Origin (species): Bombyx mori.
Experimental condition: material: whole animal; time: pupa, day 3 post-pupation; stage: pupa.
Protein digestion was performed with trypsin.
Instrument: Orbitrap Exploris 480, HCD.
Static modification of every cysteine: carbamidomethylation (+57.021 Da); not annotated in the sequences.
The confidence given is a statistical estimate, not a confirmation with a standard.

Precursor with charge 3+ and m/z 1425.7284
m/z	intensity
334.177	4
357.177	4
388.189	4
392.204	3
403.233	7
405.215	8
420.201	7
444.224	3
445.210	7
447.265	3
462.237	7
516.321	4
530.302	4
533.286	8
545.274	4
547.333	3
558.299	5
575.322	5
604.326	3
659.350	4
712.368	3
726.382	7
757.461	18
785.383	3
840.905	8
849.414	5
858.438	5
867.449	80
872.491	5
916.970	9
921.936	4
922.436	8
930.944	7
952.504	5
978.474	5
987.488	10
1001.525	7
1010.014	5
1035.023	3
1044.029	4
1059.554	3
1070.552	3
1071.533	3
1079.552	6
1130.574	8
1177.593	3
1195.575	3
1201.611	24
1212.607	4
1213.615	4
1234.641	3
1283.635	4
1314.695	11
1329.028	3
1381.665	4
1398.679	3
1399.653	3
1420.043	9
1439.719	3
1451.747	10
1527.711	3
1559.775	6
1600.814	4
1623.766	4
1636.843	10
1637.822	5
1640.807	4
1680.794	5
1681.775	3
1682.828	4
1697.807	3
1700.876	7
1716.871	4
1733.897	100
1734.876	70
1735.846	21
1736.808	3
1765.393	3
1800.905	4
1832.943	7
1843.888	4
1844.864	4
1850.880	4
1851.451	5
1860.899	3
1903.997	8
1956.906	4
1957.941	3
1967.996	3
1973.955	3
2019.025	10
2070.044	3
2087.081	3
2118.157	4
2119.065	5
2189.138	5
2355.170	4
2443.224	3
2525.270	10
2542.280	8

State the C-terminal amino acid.
Arginine [R].

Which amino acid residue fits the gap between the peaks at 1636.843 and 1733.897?
The gap is 97.054, which matches proline (P), residue mass 97.053.

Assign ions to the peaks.
ion	m/z
y15	1733.897
y15 2+	867.449
y10	1201.611
y6	757.461
y11	1314.695
y12	1451.747
y18	2019.025
b19 2+	987.488
y14	1636.843
b25-NH3	2525.270
p-NH3 3+	1420.043
y16 2+	916.970
PGQHI internal	533.286
y17	1903.997
b3	405.215
b25	2542.280
b17-NH3 2+	840.905
y9	1130.574
b18-NH3 2+	922.436
b18 2+	930.944
y3	403.233
b4	462.237
y16	1832.943
y12 2+	726.382
PGQH internal	420.201
b4-NH3	445.210
y8	1001.525
b21 2+	1079.552
b19-H2O 2+	978.474
b8-H2O	858.438
y17 2+	952.504
y20	2189.138
b5	575.322
y7	872.491
b17 2+	849.414
b32 2+	1637.822
y18 2+	1010.014
b5-NH3	558.299
b17-NH3	1680.794
b6-NH3	659.350
b3-NH3	388.189
y15-NH3	1716.871
b16-NH3	1623.766
y4	516.321
b24-NH3 2+	1213.615
b20 2+	1044.029
b16	1640.807
b18-H2O 2+	921.936
b23-NH3	2355.170
b14-NH3	1381.665
YLG internal	334.177
DQL internal	357.177
b12	1212.607
y29 2+	1600.814
b13	1283.635
b19	1973.955
b20-H2O 2+	1035.023
b12-NH3	1195.575
b23-H2O 2+	1177.593
b20	2087.081
b18	1860.899
b21-H2O 2+	1070.552
b17	1697.807
b20-NH3	2070.044
b24	2443.224
y19 2+	1059.554
PGQHIA internal	604.326
b15	1527.711
YLGI internal	447.265
b14	1398.679
b4-H2O	444.224

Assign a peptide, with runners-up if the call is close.
QYLGITAEGAAHADELGYLLAVDAVPGQHIAEEDQLIIDR
Chance of being right: 0.99

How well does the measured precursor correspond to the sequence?
Calc. m/z 1425.7238, error +3.2 ppm.